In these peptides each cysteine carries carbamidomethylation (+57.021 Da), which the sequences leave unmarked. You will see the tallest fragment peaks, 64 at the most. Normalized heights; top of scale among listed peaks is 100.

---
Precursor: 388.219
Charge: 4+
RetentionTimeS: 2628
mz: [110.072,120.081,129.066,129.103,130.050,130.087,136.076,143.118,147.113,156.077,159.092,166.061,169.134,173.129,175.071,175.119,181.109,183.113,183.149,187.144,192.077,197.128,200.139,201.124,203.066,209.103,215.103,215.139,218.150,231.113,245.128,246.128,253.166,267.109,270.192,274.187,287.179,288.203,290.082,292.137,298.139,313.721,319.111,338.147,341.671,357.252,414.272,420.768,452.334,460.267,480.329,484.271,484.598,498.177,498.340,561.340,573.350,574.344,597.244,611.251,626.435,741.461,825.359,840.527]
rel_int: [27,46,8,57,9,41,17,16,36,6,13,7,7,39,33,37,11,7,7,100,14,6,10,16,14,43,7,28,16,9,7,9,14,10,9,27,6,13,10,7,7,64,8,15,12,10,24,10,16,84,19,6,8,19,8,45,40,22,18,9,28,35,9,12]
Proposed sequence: VAHECIVDLRPLK (99%)
Modified residues: only the fixed ones
Molecular formula: C68H116N20O19S
Explained intensity: 30%
Bond coverage: 6 of 12
Taxon: Myxococcus xanthus
Observed mass: 1548.847 Da
Peak assignments: 110.07 Imm-H, 129.10 y(1)-H2O, 130.09 y(1)-NH3, 143.12 a(2), 147.11 y(1), 313.72 y(5)^2, 338.15 int AHE, 357.25 y(3), 420.77 y(7)^2, 480.33 int LRPL, 498.18 int AHEC, 597.24 b(5), 626.44 y(5), 741.46 y(6), 840.53 y(7)

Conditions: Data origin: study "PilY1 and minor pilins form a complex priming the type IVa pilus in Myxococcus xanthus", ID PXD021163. Sample from Myxococcus xanthus DK 1622. Cells lysed in 2% SLS at 95 °C, reduced (TCEP), alkylated (iodoacetamide), acetone precipitated, trypsin digested, C18 desalted; nanoLC C18 120 min gradient on Q Exactive Plus, data-dependent MS/MS, label-free quantification (iBAQ). Sample conditions: strain: DK1622 derivative. The sample was digested using trypsin.